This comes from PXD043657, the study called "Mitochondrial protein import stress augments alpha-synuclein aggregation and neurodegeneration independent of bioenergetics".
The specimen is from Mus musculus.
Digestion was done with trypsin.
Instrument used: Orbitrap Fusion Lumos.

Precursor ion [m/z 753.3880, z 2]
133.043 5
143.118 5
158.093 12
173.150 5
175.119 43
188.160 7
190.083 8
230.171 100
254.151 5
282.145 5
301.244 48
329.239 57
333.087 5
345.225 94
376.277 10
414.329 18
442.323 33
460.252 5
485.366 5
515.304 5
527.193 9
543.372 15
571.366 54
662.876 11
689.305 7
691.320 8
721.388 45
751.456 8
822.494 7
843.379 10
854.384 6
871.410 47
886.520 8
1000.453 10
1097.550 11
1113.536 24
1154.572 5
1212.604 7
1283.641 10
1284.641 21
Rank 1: [TMT6plex]-VIEPM[Oxidation]AC[Carbamidomethyl]DGLR
Estimated confidence: 99%
Calculated monoisotopic mass: 1504.7581 Da; Matched intensity: 82%; Bond coverage: 7 of 10; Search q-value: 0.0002; Protein match: Plasma membrane calcium-transporting ATPase 2 (Atp2b2, Q9R0K7); Position in protein: 615-625; Observed mass: 1504.761 Da; Order taken from the database: P4-M5, A6-C7, G9-L10
Peak labels:
133.043 5 immonium C(cam)
143.118 5 ?
158.093 12 y1-NH3+
173.150 5 ?
175.119 43 y1+
188.160 7 ?
190.083 8 ?
230.171 100 whole tag
254.151 5 ?
282.145 5 ?
301.244 48 a1+
329.239 57 b1+
333.087 5 C[Carbamidomethyl]DG internal
345.225 94 y3+
376.277 10 ?
414.329 18 a2+
442.323 33 b2+
460.252 5 y4+
485.366 5 ?
515.304 5 ?
527.193 9 ?
543.372 15 a3+
571.366 54 b3+
662.876 11 ?
689.305 7 ?
691.320 8 y6+
721.388 45 precursor-CH4SO++
751.456 8 b5-CH4SO+
822.494 7 b6-CH4SO+
843.379 10 ?
854.384 6 ?
871.410 47 y8-CH4SO+
886.520 8 ?
1000.453 10 y9-CH4SO+
1097.550 11 b8-CH4SO+
1113.536 24 y10-CH4SO+
1154.572 5 b9-CH4SO+
1212.604 7 ?
1283.641 10 ?
1284.641 21 ?